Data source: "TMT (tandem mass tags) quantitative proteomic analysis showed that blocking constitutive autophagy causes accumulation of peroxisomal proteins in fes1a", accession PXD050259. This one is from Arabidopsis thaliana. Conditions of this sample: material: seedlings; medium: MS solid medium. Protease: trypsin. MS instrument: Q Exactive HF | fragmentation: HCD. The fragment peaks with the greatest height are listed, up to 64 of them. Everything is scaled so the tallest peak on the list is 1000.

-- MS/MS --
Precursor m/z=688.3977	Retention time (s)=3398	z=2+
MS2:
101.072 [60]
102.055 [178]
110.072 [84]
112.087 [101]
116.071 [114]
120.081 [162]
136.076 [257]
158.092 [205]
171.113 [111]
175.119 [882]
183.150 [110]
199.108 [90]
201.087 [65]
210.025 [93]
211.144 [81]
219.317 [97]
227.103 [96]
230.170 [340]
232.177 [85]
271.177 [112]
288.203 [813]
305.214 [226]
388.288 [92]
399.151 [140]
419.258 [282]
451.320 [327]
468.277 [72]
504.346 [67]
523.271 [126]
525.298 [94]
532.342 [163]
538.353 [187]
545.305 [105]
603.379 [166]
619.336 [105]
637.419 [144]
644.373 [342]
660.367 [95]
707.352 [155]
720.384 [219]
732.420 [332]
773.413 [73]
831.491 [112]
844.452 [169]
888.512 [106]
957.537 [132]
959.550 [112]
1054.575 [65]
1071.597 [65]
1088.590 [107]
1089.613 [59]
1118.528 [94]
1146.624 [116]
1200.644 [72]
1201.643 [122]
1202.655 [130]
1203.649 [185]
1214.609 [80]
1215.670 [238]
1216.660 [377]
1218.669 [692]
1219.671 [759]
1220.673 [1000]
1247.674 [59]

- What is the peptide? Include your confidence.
  (+304.21)-NIAEVGAEIR (near certain)

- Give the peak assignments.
  102.055 immonium E; 112.087 immonium R-NH3; 158.092 y1-NH3; 175.119 y1; 271.177 y2-NH3; 288.203 y2; 305.214 intact tag; 419.258 b1; 504.346 a2; 532.342 b2; 545.305 y5; 603.379 b3; 644.373 y6; 732.420 b4; 773.413 y7; 831.491 b5; 844.452 y8; 888.512 b6; 957.537 y9; 959.550 b7; 1088.590 b8

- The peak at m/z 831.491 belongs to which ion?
  It is b5 at m/z 831.491: the first 5 residues (NIAEV), charge 1+.

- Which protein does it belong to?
  Protein TOC75-3, chloroplastic (TOC75-3, Q9STE8), residues 736 to 745 (not unique: other genes encoding it, 4).

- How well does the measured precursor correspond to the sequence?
  Against the calculated m/z of 688.3969, the error is +1.2 ppm.

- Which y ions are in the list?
  y1, y2, y5, y6, y7, y8 and y9.